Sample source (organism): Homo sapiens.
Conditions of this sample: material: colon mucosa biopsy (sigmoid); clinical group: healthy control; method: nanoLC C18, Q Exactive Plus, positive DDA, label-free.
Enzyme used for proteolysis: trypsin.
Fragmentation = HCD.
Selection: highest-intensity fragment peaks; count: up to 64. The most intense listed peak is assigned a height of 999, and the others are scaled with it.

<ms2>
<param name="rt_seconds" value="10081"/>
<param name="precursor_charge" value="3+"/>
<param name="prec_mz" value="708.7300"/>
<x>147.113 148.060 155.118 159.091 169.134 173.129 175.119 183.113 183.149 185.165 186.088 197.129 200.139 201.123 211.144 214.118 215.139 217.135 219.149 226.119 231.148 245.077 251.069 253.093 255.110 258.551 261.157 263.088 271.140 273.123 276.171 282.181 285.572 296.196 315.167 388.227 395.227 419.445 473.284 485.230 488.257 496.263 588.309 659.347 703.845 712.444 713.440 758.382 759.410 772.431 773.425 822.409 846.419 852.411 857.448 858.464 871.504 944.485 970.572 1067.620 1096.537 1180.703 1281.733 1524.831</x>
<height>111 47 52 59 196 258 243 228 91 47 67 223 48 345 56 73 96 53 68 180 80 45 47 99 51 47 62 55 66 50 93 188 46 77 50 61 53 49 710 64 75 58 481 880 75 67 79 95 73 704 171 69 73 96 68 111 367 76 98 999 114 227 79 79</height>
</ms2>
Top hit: VTVNGVDMKLPVVLAN[Deamidated]GQIR
P(correct): 90%
Mods: deamidation on N16
Elemental formula: C93H162N26O28S
From protein: IgGFc-binding protein (FCGBP, Q9Y6R7)
Taxon: Homo sapiens
Assigned peaks:
- 1067.620: y(10)
- 659.347: y(6)
- 473.284: y(4)
- 772.431: y(7)
- 588.309: y(5)
- 871.504: y(8)
- 201.123: b(2)
- 173.129: a(2)
- 175.119: y(1)
- 183.113: b(2)-H2O
- 1180.703: y(11)
- 197.129: internal PV
- 169.134: internal PV-CO
- 282.181: b(3)-H2O
- 970.572: y(9)
- 183.149: internal LP-CO
- 296.196: internal PVV
- 944.485: b(9)
- 488.257: internal DMKL
- 214.118: internal VN
- 186.088: internal GQ
- 271.140: internal VNG
- 211.144: internal LP
- 315.167: internal TVN